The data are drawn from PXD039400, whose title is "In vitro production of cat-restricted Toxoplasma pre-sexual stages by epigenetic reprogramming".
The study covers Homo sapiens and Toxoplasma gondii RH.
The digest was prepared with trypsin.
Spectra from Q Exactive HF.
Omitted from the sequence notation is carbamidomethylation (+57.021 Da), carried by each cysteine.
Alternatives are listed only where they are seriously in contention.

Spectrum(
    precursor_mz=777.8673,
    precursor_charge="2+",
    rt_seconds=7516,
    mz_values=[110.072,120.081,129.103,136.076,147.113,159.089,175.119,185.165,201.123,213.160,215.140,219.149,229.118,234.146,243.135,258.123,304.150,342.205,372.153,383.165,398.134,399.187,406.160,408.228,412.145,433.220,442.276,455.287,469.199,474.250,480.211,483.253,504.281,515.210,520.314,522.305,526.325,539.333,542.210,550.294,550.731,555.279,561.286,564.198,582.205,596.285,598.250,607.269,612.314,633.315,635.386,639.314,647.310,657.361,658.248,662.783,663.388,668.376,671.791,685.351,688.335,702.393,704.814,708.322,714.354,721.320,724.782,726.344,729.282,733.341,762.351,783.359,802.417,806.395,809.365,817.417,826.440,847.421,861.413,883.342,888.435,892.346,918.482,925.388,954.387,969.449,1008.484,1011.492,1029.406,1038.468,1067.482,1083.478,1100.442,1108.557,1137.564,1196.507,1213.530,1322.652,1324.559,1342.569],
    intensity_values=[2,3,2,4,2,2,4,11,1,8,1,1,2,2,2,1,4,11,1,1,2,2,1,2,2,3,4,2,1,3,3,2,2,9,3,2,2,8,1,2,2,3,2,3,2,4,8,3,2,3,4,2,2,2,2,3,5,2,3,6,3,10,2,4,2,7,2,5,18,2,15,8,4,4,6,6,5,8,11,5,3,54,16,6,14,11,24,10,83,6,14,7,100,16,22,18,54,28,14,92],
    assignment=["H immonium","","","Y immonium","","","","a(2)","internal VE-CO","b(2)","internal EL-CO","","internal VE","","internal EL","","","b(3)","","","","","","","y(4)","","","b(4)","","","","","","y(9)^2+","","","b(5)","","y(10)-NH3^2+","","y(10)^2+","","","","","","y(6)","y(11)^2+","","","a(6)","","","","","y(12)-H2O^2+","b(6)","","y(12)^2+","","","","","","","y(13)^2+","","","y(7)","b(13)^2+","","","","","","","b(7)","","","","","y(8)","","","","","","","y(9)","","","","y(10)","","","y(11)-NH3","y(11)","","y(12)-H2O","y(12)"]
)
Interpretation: LVELAHYMSVQDGA and a sodium ion in place of a proton (+21.982 Da), position not fixed by the fragments (0.90)